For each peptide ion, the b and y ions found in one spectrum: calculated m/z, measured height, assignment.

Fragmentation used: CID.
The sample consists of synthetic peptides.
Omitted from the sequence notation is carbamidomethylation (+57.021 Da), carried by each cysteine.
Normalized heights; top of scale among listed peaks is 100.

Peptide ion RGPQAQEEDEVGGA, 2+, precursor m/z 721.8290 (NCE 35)
[303.166, 6] (y4);[432.209, 2] (y5);[439.241, 4] (b4);[506.228, 3] (b9++);[510.278, 3] (b5);[547.236, 4] (y6);[570.749, 28] (b10++);[620.284, 100] (b11++);[638.337, 10] (b6);[648.794, 69] (b12++)
[676.278, 4] (y7);[677.305, 53] (b13++);[767.379, 8] (b7);[805.321, 4] (y8);[896.422, 11] (b8);[933.380, 2] (y9);[1004.417, 3] (y10);[1011.449, 7] (b9);[1140.492, 23] (b10);[1239.560, 23] (b11)

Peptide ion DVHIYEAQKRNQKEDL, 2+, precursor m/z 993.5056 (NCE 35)
[352.162, 16] (b3);[465.246, 12] (b4);[504.266, 4] (y4);[542.775, 1] (b9++);[615.333, 3] (y10++);[628.309, 6] (b5);[632.325, 2] (y5);[677.847, 1] (b11++);[741.876, 2] (b12++);[746.368, 6] (y6)
[757.352, 14] (b6);[761.386, 2] (y12++);[805.924, 37] (b13++);[817.928, 5] (y13++);[828.389, 10] (b7);[870.445, 37] (b14++);[886.458, 30] (y14++);[902.469, 21] (y7);[927.958, 100] (b15++);[935.992, 44] (y15++)
[956.447, 11] (b8);[1030.564, 10] (y8);[1084.542, 6] (b9);[1158.623, 7] (y9);[1229.660, 21] (y10);[1240.643, 8] (b10);[1354.686, 4] (b11);[1358.702, 13] (y11);[1482.745, 5] (b12);[1521.766, 21] (y12)
[1634.850, 7] (y13)

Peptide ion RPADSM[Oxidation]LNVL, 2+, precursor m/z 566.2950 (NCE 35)
[231.170, 2] (y2);[451.213, 14] (b8++);[500.748, 100] (b9++);[674.293, 1] (b6);[787.377, 2] (b7);[901.420, 8] (b8);[1000.488, 2] (b9)

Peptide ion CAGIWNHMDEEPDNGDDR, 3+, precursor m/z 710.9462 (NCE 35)
[232.075, 8] (b2);[289.096, 13] (b3);[290.146, 19] (y2);[346.136, 2] (y6++);[394.662, 56] (y7++);[402.181, 10] (b4);[405.173, 2] (y3);[420.185, 3] (b7++);[459.183, 5] (y8++);[462.194, 6] (y4)
[485.705, 3] (b8++);[523.705, 2] (y9++);[543.218, 13] (b9++);[576.237, 19] (y5);[581.218, 3] (y10++);[588.260, 5] (b5);[607.740, 19] (b10++);[646.738, 3] (y11++);[672.261, 78] (b11++);[691.264, 16] (y6)
[702.303, 45] (b6);[720.787, 1] (b12++);[772.289, 14] (y13++);[778.301, 4] (b13++);[788.317, 95] (y7);[835.322, 11] (b14++);[839.362, 4] (b7);[863.833, 4] (b15++);[865.329, 84] (y14++);[917.360, 9] (y8)
[921.346, 20] (b16++);[950.382, 100] (y16++);[970.402, 4] (b8);[978.860, 2] (b17++);[985.900, 5] (y17++);[1046.402, 6] (y9);[1085.429, 4] (b9);[1161.429, 8] (y10);[1214.472, 5] (b10);[1292.470, 2] (y11)
[1343.514, 24] (b11)

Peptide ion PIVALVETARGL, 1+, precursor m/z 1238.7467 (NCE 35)
[381.250, 13] (b4);[416.262, 3] (y4);[494.334, 27] (b5);[517.309, 32] (y5);[593.402, 23] (b6);[646.352, 5] (y6);[722.445, 16] (b7);[745.420, 8] (y7);[823.492, 12] (b8);[858.504, 10] (y8)
[894.529, 9] (b9);[929.541, 8] (y9);[1028.610, 8] (y10);[1050.631, 100] (b10);[1107.652, 36] (b11);[1141.694, 4] (y11)

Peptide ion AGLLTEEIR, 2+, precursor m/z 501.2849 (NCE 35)
[175.119, 4] (y1);[242.150, 26] (b3);[288.203, 9] (y2);[355.234, 23] (b4);[380.714, 3] (y6++);[417.246, 10] (y3);[437.256, 16] (y7++);[456.282, 13] (b5);[465.766, 4] (y8++);[546.288, 33] (y4)
[585.324, 4] (b6);[647.336, 100] (y5);[714.367, 5] (b7);[760.420, 40] (y6);[827.451, 8] (b8);[873.504, 2] (y7)

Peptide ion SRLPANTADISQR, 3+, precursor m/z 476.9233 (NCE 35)
[175.119, 2] (y1);[252.150, 3] (y4++);[303.178, 7] (y2);[309.664, 3] (y5++);[320.182, 4] (b6++);[345.182, 5] (y6++);[357.224, 3] (b3);[370.706, 21] (b7++);[390.210, 49] (y3);[395.706, 4] (y7++)
[406.225, 87] (b8++);[452.728, 3] (y8++);[463.738, 25] (b9++);[488.246, 1] (y9++);[503.294, 24] (y4);[520.280, 39] (b10++);[525.314, 6] (b5);[563.796, 9] (b11++);[618.321, 100] (y5);[627.826, 6] (b12++)
[639.357, 9] (b6);[689.358, 13] (y6);[740.405, 4] (b7);[790.405, 2] (y7);[811.442, 2] (b8);[926.469, 3] (b9)

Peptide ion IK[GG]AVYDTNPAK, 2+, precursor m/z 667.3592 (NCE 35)
[315.203, 10] (y3);[356.229, 17] (b2);[427.266, 11] (b3);[429.246, 2] (y4);[526.335, 12] (b4);[530.293, 22] (y5);[594.306, 1] (b10++);[610.817, 28] (y10++);[645.320, 12] (y6);[689.398, 5] (b5)
[804.425, 12] (b6);[808.384, 36] (y7);[905.473, 2] (b7);[907.452, 29] (y8);[978.489, 100] (y9);[1019.516, 7] (b8);[1187.605, 3] (b10)

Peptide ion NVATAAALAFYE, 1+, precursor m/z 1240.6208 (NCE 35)
[599.315, 3] (b7);[712.399, 21] (b8);[713.350, 4] (y6);[783.436, 47] (b9);[784.388, 5] (y7);[930.504, 97] (b10);[956.472, 2] (y9);[1027.510, 2] (y10);[1093.568, 100] (b11)

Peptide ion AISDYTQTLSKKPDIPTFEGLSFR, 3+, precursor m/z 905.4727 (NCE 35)
[387.187, 4] (b4);[409.219, 3] (y3);[428.222, 3] (y7++);[522.303, 6] (y4);[527.272, 9] (y9++);[550.251, 3] (b5);[579.325, 12] (y5);[583.814, 7] (y10++);[604.812, 3] (b11++);[641.327, 4] (y11++)
[651.298, 8] (b6);[689.854, 15] (y12++);[708.367, 10] (y6);[717.385, 6] (b13++);[753.901, 14] (y13++);[774.899, 27] (b14++);[779.357, 6] (b7);[817.949, 20] (y14++);[831.441, 34] (b15++);[855.436, 11] (y7)
[861.465, 31] (y15++);[880.405, 16] (b8);[918.007, 3] (y16++);[930.491, 3] (b17++);[956.484, 11] (y8);[968.531, 16] (y17++);[993.489, 6] (b9);[1004.025, 3] (b18++);[1032.560, 12] (y18++);[1053.536, 100] (y9)
[1068.547, 10] (b19++);[1080.521, 6] (b10);[1083.084, 27] (y19++);[1097.057, 4] (b20++);[1153.599, 7] (b21++);[1164.615, 7] (y20++);[1166.620, 27] (y10);[1208.616, 5] (b11);[1222.129, 8] (y21++);[1265.645, 66] (y22++)
[1270.650, 3] (b23++);[1281.647, 5] (y11);[1322.187, 1] (y23++);[1336.711, 12] (b12);[1378.700, 32] (y12);[1506.795, 3] (y13);[1661.875, 3] (b15)

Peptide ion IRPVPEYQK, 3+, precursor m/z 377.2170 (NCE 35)
[219.621, 66] (y3++);[233.660, 14] (b4++);[270.192, 4] (b2);[282.187, 29] (b5++);[332.669, 100] (y5++);[346.708, 22] (b6++);[367.245, 1] (b3);[428.240, 2] (b7++);[430.729, 4] (y7++);[438.235, 25] (y3)
[466.314, 76] (b4);[492.269, 3] (b8++);[508.780, 2] (y8++);[567.277, 16] (y4);[664.330, 22] (y5);[692.409, 1] (b6)